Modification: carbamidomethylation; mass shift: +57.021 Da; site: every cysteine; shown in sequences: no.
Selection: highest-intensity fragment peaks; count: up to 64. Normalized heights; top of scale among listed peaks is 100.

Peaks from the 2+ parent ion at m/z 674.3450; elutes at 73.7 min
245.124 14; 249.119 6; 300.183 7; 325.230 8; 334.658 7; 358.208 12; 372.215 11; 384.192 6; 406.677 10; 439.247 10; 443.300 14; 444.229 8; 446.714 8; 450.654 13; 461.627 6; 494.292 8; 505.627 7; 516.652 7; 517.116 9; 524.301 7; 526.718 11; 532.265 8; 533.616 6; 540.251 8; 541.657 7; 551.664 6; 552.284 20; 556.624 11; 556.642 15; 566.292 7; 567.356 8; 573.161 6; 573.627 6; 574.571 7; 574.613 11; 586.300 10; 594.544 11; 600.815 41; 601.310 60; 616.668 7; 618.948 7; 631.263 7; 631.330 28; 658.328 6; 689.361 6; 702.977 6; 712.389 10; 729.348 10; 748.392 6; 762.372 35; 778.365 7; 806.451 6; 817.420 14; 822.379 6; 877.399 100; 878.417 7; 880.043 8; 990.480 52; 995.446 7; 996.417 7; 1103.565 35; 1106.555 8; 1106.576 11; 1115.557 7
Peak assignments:
| m/z | ion |
|---|---|
| 532.265 | y(4) |
| 631.330 | y(5) +V |
| 762.372 | y(6) +M |
| 877.399 | y(7) +D |
| 990.480 | y(8) +L |
| 1103.565 | y(9) +L |
| 552.284 | y(9)++ |
| 600.815 | y(10)++ +P |
| 245.124 | b(2) +FP |
| 358.208 | b(3) +L |
| 439.247 | int(PLLD) |
ID: FPLLDMVDLER
Chance of being right: 0.99
PTMs: none; Monoisotopic mass: 1346.6904 Da; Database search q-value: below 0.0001; Specificity: one end was not made by the enzyme

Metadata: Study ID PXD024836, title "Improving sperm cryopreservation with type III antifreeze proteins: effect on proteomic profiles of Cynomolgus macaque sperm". Cleaved with trypsin. Mass spectrometer used: timsTOF Pro.